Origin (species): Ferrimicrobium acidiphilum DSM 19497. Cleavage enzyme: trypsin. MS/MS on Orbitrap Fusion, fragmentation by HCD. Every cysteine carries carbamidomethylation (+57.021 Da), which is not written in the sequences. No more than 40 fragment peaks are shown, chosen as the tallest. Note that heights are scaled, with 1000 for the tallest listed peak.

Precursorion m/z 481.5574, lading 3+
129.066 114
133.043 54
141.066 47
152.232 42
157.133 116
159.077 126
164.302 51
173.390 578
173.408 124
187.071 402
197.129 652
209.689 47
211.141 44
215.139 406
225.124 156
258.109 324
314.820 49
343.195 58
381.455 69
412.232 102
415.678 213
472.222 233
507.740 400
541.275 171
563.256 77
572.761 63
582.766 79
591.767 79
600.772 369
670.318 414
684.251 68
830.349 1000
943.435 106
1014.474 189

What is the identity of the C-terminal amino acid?
The residue is lysine (K).

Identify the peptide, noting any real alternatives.
EIGEALCEEGHAK - 99%

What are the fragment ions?
133.043 is imm(C(cam)), 159.077 is internal GE-28, 187.071 is internal GE, 215.139 is a2, 225.124 is b2-18, 258.109 is internal GEA, 412.232 is y4, 415.678 is y7^2, 472.222 is y8^2, 507.740 is y9^2, 541.275 is y5, 563.256 is y10-18^2, 591.767 is y11-18^2, 600.772 is y11^2, 670.318 is y6, 830.349 is y7, 943.435 is y8, 1014.474 is y9

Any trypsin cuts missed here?
Zero missed sites.